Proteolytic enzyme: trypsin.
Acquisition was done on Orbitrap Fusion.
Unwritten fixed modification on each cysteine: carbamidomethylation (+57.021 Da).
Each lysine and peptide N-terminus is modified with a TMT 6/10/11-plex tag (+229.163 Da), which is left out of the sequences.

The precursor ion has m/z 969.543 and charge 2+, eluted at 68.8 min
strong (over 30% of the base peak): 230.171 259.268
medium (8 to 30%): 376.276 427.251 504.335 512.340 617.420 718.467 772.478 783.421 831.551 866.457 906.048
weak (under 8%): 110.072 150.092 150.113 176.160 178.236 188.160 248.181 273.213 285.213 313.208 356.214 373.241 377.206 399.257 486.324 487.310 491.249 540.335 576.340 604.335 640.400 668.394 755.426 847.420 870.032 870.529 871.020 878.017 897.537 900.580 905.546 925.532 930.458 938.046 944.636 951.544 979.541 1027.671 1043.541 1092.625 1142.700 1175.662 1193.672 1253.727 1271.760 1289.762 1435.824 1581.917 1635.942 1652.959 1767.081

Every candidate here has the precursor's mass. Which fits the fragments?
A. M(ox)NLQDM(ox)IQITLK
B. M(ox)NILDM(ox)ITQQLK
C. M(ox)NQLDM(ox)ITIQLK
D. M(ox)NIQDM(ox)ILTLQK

D = M(ox)NIQDM(ox)ILTLQK.

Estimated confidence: almost certain, 99%
Matched peaks:
376.276  y(1)
504.335  y(2)
617.420  y(3)
718.467  y(4)
831.551  y(5)
944.636  y(6)
377.206  b(1)
491.249  b(2)
604.335  b(3)
847.420  b(5)
486.324  y(2)-H2O
487.310  y(2)-NH3
1027.671  y(7)-CH4SO
1142.700  y(8)-CH4SO
427.251  b(2)-CH4SO
540.335  b(3)-CH4SO
668.394  b(4)-CH4SO
783.421  b(5)-CH4SO
930.458  b(6)-CH4SO
1043.541  b(7)-CH4SO
576.340  a(3)
230.171  tag ion